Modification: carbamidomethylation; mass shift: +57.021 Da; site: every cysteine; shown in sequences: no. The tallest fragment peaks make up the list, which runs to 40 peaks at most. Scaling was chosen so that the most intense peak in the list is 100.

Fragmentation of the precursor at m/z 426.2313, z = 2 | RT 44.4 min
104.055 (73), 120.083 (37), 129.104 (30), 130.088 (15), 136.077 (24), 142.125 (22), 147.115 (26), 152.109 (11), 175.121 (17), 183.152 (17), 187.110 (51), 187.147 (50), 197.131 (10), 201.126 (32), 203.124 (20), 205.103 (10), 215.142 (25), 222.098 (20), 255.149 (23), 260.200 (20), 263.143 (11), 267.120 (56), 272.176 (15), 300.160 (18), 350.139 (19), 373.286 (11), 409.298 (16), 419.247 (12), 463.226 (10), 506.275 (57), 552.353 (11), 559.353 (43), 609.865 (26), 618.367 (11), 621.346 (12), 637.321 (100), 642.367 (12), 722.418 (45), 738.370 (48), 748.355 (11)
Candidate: LTMSFPR
Certainty: 0.99
PTMs: none; Molecular formula: C38H62N10O10S; Precursor error: +12.8 ppm; Matched intensity: 43%; Bonds covered: 6 of 6; Precursor neutral mass: 850.448 Da
Annotation:
104.055 73 Imm-M
120.083 37 Imm-F
129.104 30 ?
130.088 15 ?
136.077 24 ?
142.125 22 ?
147.115 26 ?
152.109 11 ?
175.121 17 y1
183.152 17 ?
187.110 51 ?
187.147 50 a2
197.131 10 b2-H2O
201.126 32 ?
203.124 20 ?
205.103 10 ?
215.142 25 b2
222.098 20 ?
255.149 23 y2-NH3
260.200 20 ?
263.143 11 ?
267.120 56 ?
272.176 15 y2
300.160 18 ?
350.139 19 ?
373.286 11 ?
409.298 16 ?
419.247 12 y3
463.226 10 ?
506.275 57 y4
552.353 11 ?
559.353 43 ?
609.865 26 ?
618.367 11 ?
621.346 12 ?
637.321 100 y5
642.367 12 ?
722.418 45 ?
738.370 48 y6
748.355 11 ?

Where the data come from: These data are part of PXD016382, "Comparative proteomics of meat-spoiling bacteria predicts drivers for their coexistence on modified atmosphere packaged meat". Sample details: material: bacterial cells; medium: meat simulation medium; time: exponential growth phase. Enzyme used for proteolysis: trypsin. Tandem mass spectra were obtained on Q Exactive HF-X by means of HCD fragmentation.